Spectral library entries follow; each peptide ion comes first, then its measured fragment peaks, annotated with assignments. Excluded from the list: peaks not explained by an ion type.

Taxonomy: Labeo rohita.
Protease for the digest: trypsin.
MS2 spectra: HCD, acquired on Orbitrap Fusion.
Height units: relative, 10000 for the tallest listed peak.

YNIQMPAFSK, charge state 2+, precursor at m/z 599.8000
(101.070,517) [imm Q];
(120.080,2981) [imm F];
(129.101,2947) [y1-H2O+];
(130.085,878) [y1-NH3+];
(136.075,10000) [imm Y];
(147.112,1680) [y1+];
(216.136,593) [y2-H2O+];
(234.145,742) [y2+];
(250.119,843) [a2+];
(261.084,1050) [b2-NH3+];
(278.112,4707) [b2+];
(381.209,1058) [y3+];
(391.196,861) [b3+];
(531.294,551) [y5-H2O+];
(549.300,4102) [y5+];
(662.329,565) [y6-H2O+];
(680.337,3540) [y6+];
(791.374,1226) [y7-NH3+];
(808.393,1218) [y7+];
(921.485,1863) [y8+];
(1035.529,627) [y9+]
Confidence: 99%

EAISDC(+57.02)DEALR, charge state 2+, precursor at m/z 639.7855
(102.054,797) [a1+];
(173.091,1683) [a2+];
(173.127,732) [int IS-CO];
(175.118,2393) [y1+];
(183.075,1432) [b2-H2O+];
(201.085,3069) [b2+];
(201.122,1802) [int IS];
(288.203,1100) [y2+];
(488.279,1722) [y4+];
(603.310,1130) [y5+];
(763.335,2583) [y6+];
(878.362,4048) [y7+];
(947.375,1002) [y8-H2O+];
(965.390,10000) [y8+];
(1078.466,1300) [y9+]
Confidence: 99%

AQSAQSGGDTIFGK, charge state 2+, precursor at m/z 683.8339
(101.070,991) [imm Q];
(120.080,626) [imm F];
(129.101,1504) [y1-H2O+];
(130.085,427) [y1-NH3+];
(131.080,773) [int SA-CO];
(147.111,1130) [y1+];
(159.075,714) [int SA];
(172.106,591) [a2+];
(183.075,5630) [b2-NH3+];
(186.122,573) [y2-H2O+];
(188.101,295) [int QS-CO];
(198.086,441) [int QS-H2O];
(200.101,9653) [b2+];
(204.133,3760) [y2+];
(216.096,820) [int QS];
(259.140,373) [a3+];
(269.122,3545) [b3-H2O+];
(270.106,716) [b3-NH3+];
(287.133,4487) [b3+];
(317.107,526) [int SGGD];
(331.124,483) [int GGDT];
(340.159,2301) [b4-H2O+];
(341.138,376) [b4-NH3+];
(351.200,6104) [y3+];
(358.170,1106) [b4+];
(374.166,558) [int SAQS];
(441.219,371) [y9++];
(464.283,1028) [y4+];
(468.215,433) [b5-H2O+];
(469.206,525) [b5-NH3+];
(496.244,906) [y10-H2O++];
(505.246,410) [y10++];
(565.330,1882) [y5+];
(575.275,540) [y12-H2O++];
(639.305,723) [y13-H2O++];
(737.375,1342) [y7+];
(794.398,4707) [y8+];
(863.413,444) [y9-H2O+];
(881.427,9863) [y9+];
(991.470,1135) [y10-H2O+];
(992.462,3491) [y10-NH3+];
(1009.486,3398) [y10+];
(1080.521,3120) [y11+];
(1149.543,941) [y12-H2O+];
(1150.531,1281) [y12-NH3+];
(1167.552,10000) [y12+]
Confidence: 99%

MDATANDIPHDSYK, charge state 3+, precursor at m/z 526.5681
(104.052,1804) [imm M];
(110.070,3782) [imm H];
(129.101,3574) [y1-H2O+];
(130.085,1334) [y1-NH3+];
(136.074,10000) [imm Y];
(147.111,2678) [y1+];
(219.078,539) [a2+];
(247.072,2107) [b2+];
(288.118,585) [int DAT];
(293.146,920) [y2-NH3+];
(301.113,698) [int AND];
(318.108,479) [b3+];
(350.145,1471) [int PHD];
(373.678,1059) [y6++];
(512.233,1088) [y4+];
(649.295,584) [y5+];
(746.343,6343) [y6+];
(859.438,724) [y7+];
(1088.481,876) [y9+];
(1159.543,573) [y10+]
Confidence: 99%

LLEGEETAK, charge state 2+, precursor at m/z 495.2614
(102.054,495) [imm E];
(129.101,1974) [y1-H2O+];
(130.085,592) [y1-NH3+];
(147.111,1472) [y1+];
(199.179,9478) [a2+];
(200.138,363) [y2-H2O+];
(201.122,506) [y2-NH3+];
(218.148,1059) [y2+];
(227.174,2786) [b2+];
(300.153,1415) [int LEG];
(301.186,294) [y3-H2O+];
(316.112,569) [int EGE];
(319.195,1428) [y3+];
(430.228,339) [y4-H2O+];
(445.154,300) [int EGEE];
(448.236,825) [y4+];
(486.739,479) [precursor-NH3++];
(577.279,285) [y5+];
(634.300,3699) [y6+];
(745.330,2385) [y7-H2O+];
(763.341,10000) [y7+];
(876.422,3052) [y8+]
Confidence: 99%

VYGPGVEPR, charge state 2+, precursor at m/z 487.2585
(102.054,285) [imm E];
(127.086,904) [int GP-CO];
(129.112,203) [imm R];
(136.075,6797) [imm Y];
(155.080,671) [int GP];
(175.118,1079) [y1+];
(201.122,1421) [int VE-CO];
(212.102,257) [int GPG];
(221.090,160) [int YG];
(229.117,326) [int VE];
(235.143,7031) [a2+];
(255.144,404) [y2-NH3+];
(263.138,1508) [b2+];
(272.170,2927) [y2+];
(311.169,183) [int GPGV];
(320.158,527) [b3+];
(327.680,3562) [y6++];
(347.185,385) [y7-H2O++];
(356.191,722) [y7++];
(383.191,309) [int PGVE];
(401.212,617) [y3+];
(500.276,372) [y4+];
(557.302,2859) [y5+];
(654.354,2153) [y6+];
(694.347,381) [y7-NH3+];
(711.368,10000) [y7+];
(874.429,2489) [y8+]
Confidence: 99%